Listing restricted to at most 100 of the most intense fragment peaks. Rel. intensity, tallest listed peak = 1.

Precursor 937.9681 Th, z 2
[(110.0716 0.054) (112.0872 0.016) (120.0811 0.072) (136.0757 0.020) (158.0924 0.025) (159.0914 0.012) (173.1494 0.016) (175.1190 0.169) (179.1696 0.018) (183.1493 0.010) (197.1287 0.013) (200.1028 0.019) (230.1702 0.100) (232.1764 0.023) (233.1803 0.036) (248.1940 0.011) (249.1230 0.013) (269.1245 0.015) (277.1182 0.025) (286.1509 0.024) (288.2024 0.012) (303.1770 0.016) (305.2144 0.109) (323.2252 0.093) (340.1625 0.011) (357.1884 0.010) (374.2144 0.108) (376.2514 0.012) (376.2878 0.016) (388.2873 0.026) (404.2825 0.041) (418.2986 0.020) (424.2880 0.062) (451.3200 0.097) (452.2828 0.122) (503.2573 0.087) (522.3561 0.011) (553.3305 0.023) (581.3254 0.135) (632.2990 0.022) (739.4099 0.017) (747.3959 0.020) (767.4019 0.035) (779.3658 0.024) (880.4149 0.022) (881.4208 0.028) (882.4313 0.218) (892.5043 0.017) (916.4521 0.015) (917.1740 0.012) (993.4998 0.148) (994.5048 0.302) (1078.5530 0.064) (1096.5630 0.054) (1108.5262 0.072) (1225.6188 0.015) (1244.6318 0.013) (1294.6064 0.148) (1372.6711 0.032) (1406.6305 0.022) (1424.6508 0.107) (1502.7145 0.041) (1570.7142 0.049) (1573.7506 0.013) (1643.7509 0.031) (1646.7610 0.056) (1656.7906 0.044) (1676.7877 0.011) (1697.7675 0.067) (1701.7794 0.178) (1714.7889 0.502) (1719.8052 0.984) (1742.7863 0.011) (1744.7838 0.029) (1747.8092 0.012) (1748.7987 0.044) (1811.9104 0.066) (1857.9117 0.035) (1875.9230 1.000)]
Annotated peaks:
y1: 175.1190
y2: 303.1770
y3: 374.2144
y4: 503.2573
y5: 632.2990
y6: 779.3658
y7: 880.4149
y8: 993.4998
y9: 1108.5262
y10: 1294.6064
b1: 452.2828
b2: 581.3254
b3: 767.4019
b4: 882.4313
b6: 1096.5630
b8: 1372.6711
y1-NH3: 158.0924
y2-NH3: 286.1509
y3-NH3: 357.1884
y11-NH3: 1406.6305
b6-H2O: 1078.5530
b7-H2O: 1225.6188
a1: 424.2880
a2: 553.3305
a3: 739.4099
imm(R-NH3): 112.0872
imm(F): 120.0811
imm(W): 159.0914
tag ion: 305.2144
Best hit: [TMTpro]-FEWDLTFEEAQR (99%)
Molecular formula: C80[13C]7H124N18[15N]2O26 | Theoretical neutral mass: 1873.9171 Da | Precursor neutral mass: 1873.922 Da

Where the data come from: The sample originates from Python bivittatus. Sample details: material: heart ventricle tissue; mixed: pooled feeding timepoints (TMT multiplex). Protein digestion was performed with trypsin. Mass spectrometer used: Q Exactive HF-X. Where isotope peaks gave a fragment's charge, it was converted to its singly charged m/z.